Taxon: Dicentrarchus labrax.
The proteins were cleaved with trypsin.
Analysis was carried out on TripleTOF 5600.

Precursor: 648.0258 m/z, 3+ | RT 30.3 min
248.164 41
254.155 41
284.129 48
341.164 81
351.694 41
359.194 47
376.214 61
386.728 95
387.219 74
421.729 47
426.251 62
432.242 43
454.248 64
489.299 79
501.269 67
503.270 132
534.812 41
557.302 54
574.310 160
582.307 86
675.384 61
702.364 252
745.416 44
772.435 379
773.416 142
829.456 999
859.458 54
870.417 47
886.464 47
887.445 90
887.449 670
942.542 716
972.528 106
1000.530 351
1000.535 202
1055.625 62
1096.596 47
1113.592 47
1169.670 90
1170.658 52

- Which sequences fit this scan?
  RQFAAQANIIGPWIQTK
ID confidence: 0.99

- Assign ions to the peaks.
  * 248.164 = y2
* 341.164 = internal GPW
* 351.694 = b6^2
* 359.194 = y3-NH3
* 376.214 = y3
* 386.728 = y6^2
* 432.242 = b3
* 454.248 = internal IGPW
* 489.299 = y4
* 503.270 = b4
* 557.302 = b10^2
* 574.310 = b5
* 675.384 = y5
* 702.364 = b6
* 745.416 = a7
* 772.435 = y6
* 773.416 = b7
* 829.456 = y7
* 859.458 = a8
* 870.417 = b8-NH3
* 887.449 = b8
* 942.542 = y8
* 1000.530 = b9
* 1055.625 = y9
* 1096.596 = b10-NH3
* 1169.670 = y10
* 1170.658 = b11

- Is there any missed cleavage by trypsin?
  1, located after R1.

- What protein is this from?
  Alpha-actinin-3 (A0A8C4FFA3), residues 621 to 637 (shared; other genes: 8).